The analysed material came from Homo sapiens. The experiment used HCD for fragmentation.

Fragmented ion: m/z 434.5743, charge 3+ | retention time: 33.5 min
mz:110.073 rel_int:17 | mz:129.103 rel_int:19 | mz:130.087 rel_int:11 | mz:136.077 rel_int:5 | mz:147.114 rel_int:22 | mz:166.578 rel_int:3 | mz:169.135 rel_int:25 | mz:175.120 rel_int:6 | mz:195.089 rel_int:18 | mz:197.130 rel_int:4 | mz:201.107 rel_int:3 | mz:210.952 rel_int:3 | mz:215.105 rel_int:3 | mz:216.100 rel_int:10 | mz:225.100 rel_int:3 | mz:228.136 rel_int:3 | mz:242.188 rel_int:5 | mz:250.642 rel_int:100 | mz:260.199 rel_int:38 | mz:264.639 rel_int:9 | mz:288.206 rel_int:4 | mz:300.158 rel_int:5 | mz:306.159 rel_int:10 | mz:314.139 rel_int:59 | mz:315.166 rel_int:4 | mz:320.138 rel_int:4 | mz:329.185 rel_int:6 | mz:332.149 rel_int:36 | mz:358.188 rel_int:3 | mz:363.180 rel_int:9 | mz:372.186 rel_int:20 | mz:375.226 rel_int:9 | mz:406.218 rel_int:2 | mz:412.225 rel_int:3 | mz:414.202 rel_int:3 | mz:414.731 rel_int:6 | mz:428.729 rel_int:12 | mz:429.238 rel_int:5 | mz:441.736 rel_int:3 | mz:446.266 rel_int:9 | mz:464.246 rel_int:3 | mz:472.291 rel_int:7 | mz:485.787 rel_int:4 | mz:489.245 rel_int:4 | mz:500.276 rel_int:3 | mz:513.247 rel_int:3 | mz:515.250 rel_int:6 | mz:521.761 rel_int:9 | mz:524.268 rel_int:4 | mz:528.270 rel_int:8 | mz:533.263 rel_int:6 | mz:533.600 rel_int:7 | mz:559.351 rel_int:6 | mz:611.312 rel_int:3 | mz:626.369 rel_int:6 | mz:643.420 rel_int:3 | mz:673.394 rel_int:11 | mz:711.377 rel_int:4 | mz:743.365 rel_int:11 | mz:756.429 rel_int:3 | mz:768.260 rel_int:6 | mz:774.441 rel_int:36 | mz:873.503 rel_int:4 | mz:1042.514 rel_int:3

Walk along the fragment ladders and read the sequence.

The neutral mass of the precursor (m/z 434.5743, 3+) is 1300.701 Da.

y-ion series, C-terminus onward, starting at 19.018 (water plus a proton):
y1 147.114: +128.096 = K
y2 260.199: +113.085 = L/I
y3 375.226: +115.027 = D
y4 446.266: +71.040 = A
y5 559.351: +113.085 = L/I
y6 673.394: +114.043 = N
y7 774.441: +101.047 = T
y8 873.503: +99.062 = V
Going from the last y ion to the whole peptide (MH+): 428.21 = residues left unassigned

For the b series, read from the N-terminus and start from a proton (1.007):
b2 195.089: +194.082 = maybe G + H; order not shown
b3 332.149: +137.060 = H
b5 528.270: +196.121 = maybe P + V; order not shown
b7 743.365: +215.095 = maybe N + T, or Q + S; order not shown
b(n) 1042.514: +299.149 = maybe L/I + W; order not shown
MH+ minus water minus the last b ion: 241.18 = maybe K + L/I; order not shown

Between the cleavages of b 332.149 and y 873.503, by the precursor mass: 97.06 = P

Combined: [194.082 Da]HPVTNLADLK. These steps give only the mass of each gap. Any L could be I.

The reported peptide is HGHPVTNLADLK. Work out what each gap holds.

HG accounts for the 194.082 gap (calc. 194.080).
Calculated mass 1300.689 Da; observed 1300.701 Da.

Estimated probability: 99%
Labelled peaks: 110.073 immonium H | 129.103 y1-H2O | 130.087 y1-NH3 | 147.114 y1 | 166.578 b3^2 | 169.135 internal PV-CO | 195.089 b2 | 197.130 internal PV | 215.105 b4^2 | 216.100 internal TN | 228.136 internal NL | 242.188 y2-H2O | 260.199 y2 | 264.639 b5^2 | 300.158 internal LAD | 306.159 b6-H2O^2 | 314.139 b3-H2O | 315.166 b6^2 | 329.185 internal TNL | 332.149 b3 | 363.180 b7-H2O^2 | 372.186 b7^2 | 375.226 y3 | 412.225 internal PVTN | 414.202 internal NLAD | 428.729 b8^2 | 429.238 y4-NH3 | 446.266 y4 | 464.246 b9^2 | 485.787 y9^2 | 500.276 a5 | 513.247 b10-NH3^2 | 521.761 b10^2 | 528.270 b5 | 559.351 y5 | 611.312 b6-H2O | 673.394 y6 | 743.365 b7 | 756.429 y7-H2O | 774.441 y7 | 873.503 y8 | 1042.514 b10